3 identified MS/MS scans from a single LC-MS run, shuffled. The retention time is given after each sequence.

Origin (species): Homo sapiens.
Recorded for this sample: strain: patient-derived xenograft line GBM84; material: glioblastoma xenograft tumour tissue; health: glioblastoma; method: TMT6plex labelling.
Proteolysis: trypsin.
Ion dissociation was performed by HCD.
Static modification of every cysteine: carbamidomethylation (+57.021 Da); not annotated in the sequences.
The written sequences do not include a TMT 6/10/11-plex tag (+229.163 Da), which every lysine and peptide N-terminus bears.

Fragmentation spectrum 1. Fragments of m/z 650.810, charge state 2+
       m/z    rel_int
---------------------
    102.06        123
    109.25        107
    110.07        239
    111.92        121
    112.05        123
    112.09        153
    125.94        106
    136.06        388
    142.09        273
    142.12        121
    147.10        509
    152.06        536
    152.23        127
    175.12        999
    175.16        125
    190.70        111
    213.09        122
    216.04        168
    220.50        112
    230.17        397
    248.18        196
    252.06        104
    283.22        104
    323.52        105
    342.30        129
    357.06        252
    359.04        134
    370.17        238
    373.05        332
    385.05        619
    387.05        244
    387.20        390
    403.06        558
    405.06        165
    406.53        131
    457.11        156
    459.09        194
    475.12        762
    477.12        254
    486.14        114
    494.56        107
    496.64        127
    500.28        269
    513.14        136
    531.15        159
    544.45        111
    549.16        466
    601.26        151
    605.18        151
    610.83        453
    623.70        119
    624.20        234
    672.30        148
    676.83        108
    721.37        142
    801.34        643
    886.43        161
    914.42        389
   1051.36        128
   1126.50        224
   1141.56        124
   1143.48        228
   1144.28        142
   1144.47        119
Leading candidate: Y[Phospho]QAEIPDR, probability 0.99
Peak annotations: 175.12 y1, 801.34 b4, 230.17 tag ion, 387.20 y3, 914.42 b5, 500.28 y4, 370.17 y3-NH3, 1126.50 b7, 216.04 immonium Y(ph), 886.43 a5, 112.09 immonium R-NH3, 601.26 b2, 672.30 b3, 102.06 immonium E
RT: 29.9 min

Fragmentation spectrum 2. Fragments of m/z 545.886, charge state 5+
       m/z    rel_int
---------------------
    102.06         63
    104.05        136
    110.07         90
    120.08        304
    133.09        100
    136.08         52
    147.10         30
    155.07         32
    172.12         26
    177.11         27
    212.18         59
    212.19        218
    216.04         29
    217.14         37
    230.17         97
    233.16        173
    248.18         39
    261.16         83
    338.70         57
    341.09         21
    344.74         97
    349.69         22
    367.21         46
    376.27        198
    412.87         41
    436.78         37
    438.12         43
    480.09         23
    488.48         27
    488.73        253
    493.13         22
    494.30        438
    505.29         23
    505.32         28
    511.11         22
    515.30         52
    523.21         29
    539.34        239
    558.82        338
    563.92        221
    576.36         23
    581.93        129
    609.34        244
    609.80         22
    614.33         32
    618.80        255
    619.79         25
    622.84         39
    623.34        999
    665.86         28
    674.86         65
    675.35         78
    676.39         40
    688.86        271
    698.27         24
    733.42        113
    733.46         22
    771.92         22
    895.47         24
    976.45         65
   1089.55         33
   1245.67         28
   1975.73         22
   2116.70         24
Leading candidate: TKPSDEEMLFIY[Phospho]GHYK, probability 0.99
Peak annotations: 623.34 b7 2+, 494.30 b5 2+, 558.82 b6 2+, 120.08 immonium F, 688.86 b8 2+, 618.80 y7 2+, 488.73 y5 2+, 539.34 y2, 376.27 y1, 233.16 int LF-CO, 104.05 immonium M, 733.42 y4, 230.17 tag ion, 344.74 b2 2+, 110.07 immonium H, 261.16 int LF, 675.35 y8 2+, 976.45 y5, 102.06 immonium E, 338.70 y3 2+, 136.08 immonium Y, 367.21 y4 2+, 438.12 int Y[Phospho]GH, 412.87 y7 3+, 676.39 y3, 436.78 b4 2+, 614.33 b7-H2O 2+, 216.04 immonium Y(ph), 1245.67 b7, 505.29 int MLFI
RT: 74.9 min

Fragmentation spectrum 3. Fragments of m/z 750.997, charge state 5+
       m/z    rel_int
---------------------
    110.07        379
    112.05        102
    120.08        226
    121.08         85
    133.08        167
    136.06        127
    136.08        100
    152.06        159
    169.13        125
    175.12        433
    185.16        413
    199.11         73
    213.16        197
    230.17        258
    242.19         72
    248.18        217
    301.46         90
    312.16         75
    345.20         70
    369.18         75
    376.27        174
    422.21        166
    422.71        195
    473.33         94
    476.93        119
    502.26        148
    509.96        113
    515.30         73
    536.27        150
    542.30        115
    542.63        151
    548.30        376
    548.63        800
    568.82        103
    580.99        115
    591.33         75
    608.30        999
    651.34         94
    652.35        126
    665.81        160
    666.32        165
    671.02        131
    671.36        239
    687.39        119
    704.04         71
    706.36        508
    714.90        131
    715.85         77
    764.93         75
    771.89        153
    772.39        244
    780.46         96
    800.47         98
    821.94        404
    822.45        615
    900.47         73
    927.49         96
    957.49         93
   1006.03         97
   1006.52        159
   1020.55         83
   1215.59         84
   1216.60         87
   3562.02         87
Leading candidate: DFVDHLDKVDPVDGVVLVDPDY[Phospho]LKDR, probability 0.99
Peak annotations: 608.30 y7 2+, 822.45 b10 2+ isotope, 706.36 b4, 175.12 y1, 185.16 int VL-CO, 821.94 b10 2+, 110.07 immonium H, 548.30 b10 3+, 230.17 tag ion, 772.39 y10 2+ isotope, 671.36 b14 3+ isotope, 120.08 immonium F, 213.16 int VL, 422.21 b5 2+, 666.32 y8 2+ isotope, 665.81 y8 2+, 1006.52 y15 2+, 771.89 y10 2+, 536.27 b7 2+, 502.26 y5 2+, 671.02 b14 3+, 714.90 b8 2+, 687.39 int DKVD, 476.93 b8 3+, 509.96 b9 3+, 136.08 immonium Y, 1006.03 b14 2+, 1216.60 y7 isotope, 1215.59 y7, 591.33 b3, 312.16 int VDP, 369.18 int PVDG, 704.04 b15 3+, 345.20 b1
RT: 97.9 min